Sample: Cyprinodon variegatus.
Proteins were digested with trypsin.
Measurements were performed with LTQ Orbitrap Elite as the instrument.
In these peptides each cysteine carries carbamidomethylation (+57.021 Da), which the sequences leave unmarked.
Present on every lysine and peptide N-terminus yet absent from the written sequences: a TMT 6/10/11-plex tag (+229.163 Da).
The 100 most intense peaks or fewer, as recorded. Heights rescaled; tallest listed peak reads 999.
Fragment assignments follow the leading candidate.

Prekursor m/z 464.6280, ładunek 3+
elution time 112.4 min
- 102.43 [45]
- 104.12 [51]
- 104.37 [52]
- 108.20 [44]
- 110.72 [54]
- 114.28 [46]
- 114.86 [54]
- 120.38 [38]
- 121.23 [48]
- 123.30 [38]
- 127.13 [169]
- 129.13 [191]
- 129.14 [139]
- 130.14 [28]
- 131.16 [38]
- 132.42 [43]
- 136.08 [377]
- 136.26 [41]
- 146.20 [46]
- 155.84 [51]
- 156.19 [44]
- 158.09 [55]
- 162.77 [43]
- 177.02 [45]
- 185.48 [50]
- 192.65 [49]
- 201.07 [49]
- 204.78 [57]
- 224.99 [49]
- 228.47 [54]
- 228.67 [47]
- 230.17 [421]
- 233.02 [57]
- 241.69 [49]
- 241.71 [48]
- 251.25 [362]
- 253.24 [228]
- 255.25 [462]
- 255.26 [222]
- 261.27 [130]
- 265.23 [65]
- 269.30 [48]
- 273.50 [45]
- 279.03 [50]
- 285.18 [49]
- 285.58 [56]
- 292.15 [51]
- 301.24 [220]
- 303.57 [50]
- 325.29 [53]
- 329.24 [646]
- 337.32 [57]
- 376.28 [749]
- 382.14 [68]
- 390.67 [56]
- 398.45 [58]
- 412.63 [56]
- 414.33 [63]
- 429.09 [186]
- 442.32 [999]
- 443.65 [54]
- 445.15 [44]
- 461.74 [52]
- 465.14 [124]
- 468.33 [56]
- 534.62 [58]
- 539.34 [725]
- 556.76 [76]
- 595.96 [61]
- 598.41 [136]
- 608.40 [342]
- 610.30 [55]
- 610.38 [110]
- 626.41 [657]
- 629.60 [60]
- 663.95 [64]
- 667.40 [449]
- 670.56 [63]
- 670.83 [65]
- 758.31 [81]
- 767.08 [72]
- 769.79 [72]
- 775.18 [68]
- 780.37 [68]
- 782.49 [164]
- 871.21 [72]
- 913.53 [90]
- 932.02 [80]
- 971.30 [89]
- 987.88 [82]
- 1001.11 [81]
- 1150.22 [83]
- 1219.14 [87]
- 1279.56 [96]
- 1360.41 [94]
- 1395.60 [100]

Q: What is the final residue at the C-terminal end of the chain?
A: Residue: lysine (K).

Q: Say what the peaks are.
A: reporter ion 127.13 | reporter ion 129.13 | reporter ion 129.14 | reporter ion 130.14 | immonium Y 136.08 | tag ion 230.17 | a1 301.24 | b1 329.24 | y1 376.28 | a2 414.33 | b2 442.32 | y2 539.34 | a4 598.41 | b4-H2O 608.40 | y3 610.38 | b4 626.41 | y4 667.40 | b6 782.49

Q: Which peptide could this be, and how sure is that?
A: VLPSVGAYK
Match confidence: near certain

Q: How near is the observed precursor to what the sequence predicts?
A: m/z calculated: 464.6269. Resulting error: +2.3 ppm.

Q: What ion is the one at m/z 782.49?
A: The ion b6 gives the peak at m/z 782.49; it corresponds to the first 6 residues (VLPSVG), charge 1+.

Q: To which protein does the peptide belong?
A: Basigin (A0A3Q2FJP5), residues 225 to 233 (shared; other genes: 1).